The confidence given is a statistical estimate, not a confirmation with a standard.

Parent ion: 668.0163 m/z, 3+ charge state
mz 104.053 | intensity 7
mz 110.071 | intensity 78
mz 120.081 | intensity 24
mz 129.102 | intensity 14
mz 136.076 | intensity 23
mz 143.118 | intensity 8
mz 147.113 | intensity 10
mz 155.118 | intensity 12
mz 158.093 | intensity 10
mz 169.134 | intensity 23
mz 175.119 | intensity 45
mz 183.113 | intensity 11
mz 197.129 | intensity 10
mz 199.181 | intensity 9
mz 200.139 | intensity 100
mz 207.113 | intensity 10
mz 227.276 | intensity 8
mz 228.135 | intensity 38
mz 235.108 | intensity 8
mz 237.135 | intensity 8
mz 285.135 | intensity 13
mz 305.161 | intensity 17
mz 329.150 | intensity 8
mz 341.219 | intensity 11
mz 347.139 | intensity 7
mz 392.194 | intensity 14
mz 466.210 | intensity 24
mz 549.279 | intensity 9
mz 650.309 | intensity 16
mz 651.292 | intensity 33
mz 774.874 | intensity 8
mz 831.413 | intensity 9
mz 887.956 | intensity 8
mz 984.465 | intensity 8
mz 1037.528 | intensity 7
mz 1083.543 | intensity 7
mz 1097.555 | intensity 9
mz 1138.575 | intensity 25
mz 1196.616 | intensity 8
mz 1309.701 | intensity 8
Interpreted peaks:
200.139,a2
110.071,imm(H)
228.135,b2
120.081,imm(F)
466.210,y3
136.076,imm(Y)
285.135,HF internal
341.219,b3
831.413,y14^2
887.956,y15^2
237.135,VH internal
774.874,y13^2
329.150,y2
Proposed sequence: NIILAAHTTHDHIVHFY
Probability correct: 90%
Modified residues: none
Elemental formula: C93H136N26O24
Precursor mass error: +2.5 ppm
Bond coverage: 5 of 16

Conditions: Proteins were subjected to digestion with trypsin. Fragmentation was carried out by HCD.